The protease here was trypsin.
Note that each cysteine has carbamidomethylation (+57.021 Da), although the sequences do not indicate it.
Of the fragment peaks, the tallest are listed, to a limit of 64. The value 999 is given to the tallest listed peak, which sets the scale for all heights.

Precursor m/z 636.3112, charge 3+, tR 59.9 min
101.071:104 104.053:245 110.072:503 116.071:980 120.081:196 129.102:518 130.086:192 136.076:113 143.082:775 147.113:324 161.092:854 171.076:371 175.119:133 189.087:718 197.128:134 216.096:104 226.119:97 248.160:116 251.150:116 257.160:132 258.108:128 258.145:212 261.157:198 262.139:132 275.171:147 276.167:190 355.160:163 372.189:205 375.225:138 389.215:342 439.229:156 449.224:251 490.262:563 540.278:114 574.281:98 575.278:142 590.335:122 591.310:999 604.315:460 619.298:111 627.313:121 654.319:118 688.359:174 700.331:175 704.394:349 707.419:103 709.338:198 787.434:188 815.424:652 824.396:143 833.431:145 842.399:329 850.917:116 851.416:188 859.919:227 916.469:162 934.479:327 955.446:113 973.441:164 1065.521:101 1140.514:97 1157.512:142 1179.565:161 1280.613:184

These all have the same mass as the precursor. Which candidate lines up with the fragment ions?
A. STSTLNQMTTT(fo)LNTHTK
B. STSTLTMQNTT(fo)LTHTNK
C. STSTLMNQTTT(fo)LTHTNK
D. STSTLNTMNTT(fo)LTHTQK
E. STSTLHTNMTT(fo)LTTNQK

E, that is, STSTLHTNMTT(fo)LTTNQK.

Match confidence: 85%
Other candidates: STSTLHTNMT(fo)TLTTNQK 5%
Assignments for the first candidate: y1 +K at 147.113, y2 +Q at 275.171, y3 +N at 389.215, y4 +T at 490.262, y5 +T at 591.310, y6 +L at 704.394, y7 +T(fo) at 833.431, y8 +T at 934.479, y9 +M at 1065.521, y10 +N at 1179.565, y11 +T at 1280.613, y15(2+) at 859.919, b2 +ST at 189.087, b6 at 627.313, b8 +TN at 842.399, b9 +M at 973.441, b13(2+) at 709.338, y1-H2O at 129.102, y1-NH3 at 130.086, y2-H2O at 257.160, y2-NH3 at 258.145, y3-NH3 at 372.189, y5-NH3 at 574.281, y7-H2O at 815.424, y8-H2O at 916.469, y15-H2O(2+) at 850.917, y15-NH3(2+) at 851.416, b2-H2O at 171.076, b3-H2O at 258.108, b8-H2O at 824.396, b13-H2O(2+) at 700.331, a2 at 161.092, internal-TN at 216.096, internal-LH at 251.150, internal-STLH at 439.229, imm Q at 101.071, imm M at 104.053, imm H at 110.072